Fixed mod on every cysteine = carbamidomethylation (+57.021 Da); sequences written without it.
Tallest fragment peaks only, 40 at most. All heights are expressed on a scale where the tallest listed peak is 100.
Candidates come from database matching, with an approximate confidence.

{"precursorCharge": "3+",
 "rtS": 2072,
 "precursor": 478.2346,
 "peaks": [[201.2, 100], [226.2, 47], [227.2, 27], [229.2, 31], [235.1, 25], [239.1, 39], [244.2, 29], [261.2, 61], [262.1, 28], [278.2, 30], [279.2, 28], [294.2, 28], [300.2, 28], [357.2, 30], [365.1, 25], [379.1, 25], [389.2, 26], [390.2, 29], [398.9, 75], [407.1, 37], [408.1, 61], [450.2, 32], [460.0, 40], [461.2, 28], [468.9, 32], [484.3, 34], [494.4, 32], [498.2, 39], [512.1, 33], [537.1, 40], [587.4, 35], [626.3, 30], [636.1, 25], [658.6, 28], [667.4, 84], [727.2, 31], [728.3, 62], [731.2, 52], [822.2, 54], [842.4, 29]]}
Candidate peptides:
- VCTHIADLDFNK (0.99)
Formula: C62H97N17O20S
Calculated mass: 1431.6816 Da
Share of listed intensity explained: 34%
Bond coverage: 8 of 11
Protein: Uncharacterized ABC transporter ATP-binding protein YkpA (ykpA, O31716)
Organism: Bacillus subtilis
Fragment assignments: 244.2 [y2-17]; 261.2 [y2]; 390.2 [y3-18 or b7-18^2]; 398.9 [b7^2]; 408.1 [y3]; 498.2 [b4]; 537.1 [y9^2]; 587.4 [y10^2]; 636.1 [y5]; 667.4 [y11^2]; 822.2 [y7]

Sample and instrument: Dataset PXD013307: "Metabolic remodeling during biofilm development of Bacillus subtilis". Sample: Bacillus subtilis subsp. subtilis NCIB 3610 = ATCC 6051 = DSM 10. Cleaved with trypsin. Fragmentation was carried out by HCD. The fragment scans are low resolution (about ±0.5 m/z).